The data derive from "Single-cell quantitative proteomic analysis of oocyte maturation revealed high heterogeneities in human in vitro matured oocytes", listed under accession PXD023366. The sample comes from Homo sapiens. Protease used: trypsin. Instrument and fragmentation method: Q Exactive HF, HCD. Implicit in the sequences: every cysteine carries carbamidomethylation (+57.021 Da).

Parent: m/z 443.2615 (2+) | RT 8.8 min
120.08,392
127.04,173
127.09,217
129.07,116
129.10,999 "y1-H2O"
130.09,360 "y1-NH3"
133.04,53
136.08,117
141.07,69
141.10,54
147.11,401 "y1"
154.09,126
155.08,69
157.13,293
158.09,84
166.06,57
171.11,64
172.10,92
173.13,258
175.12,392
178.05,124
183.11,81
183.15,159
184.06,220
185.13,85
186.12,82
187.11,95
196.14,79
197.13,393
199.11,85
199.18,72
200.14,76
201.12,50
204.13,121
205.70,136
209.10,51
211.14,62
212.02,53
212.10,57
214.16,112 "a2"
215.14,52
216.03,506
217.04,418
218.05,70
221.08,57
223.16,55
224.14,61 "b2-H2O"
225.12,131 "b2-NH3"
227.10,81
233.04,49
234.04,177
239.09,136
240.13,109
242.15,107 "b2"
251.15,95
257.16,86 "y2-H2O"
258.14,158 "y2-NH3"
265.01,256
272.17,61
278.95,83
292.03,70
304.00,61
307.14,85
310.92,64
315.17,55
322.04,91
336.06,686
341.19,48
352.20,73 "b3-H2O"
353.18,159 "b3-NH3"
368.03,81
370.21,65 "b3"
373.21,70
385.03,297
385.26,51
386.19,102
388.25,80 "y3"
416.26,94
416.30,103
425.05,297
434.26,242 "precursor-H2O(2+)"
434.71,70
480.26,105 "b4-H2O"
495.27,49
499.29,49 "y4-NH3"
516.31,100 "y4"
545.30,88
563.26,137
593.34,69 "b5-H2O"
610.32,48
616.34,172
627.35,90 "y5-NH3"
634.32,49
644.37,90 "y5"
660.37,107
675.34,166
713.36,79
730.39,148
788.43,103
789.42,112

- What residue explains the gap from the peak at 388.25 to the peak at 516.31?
  It works out to 128.06, which fits glutamine (Q) (residue mass 128.06).

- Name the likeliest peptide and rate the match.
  {"QLQQLQK": "90%"}

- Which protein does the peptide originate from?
  Tetra-peptide repeat homeobox-like protein (TPRXL, Q17RH7), residues 84 to 90.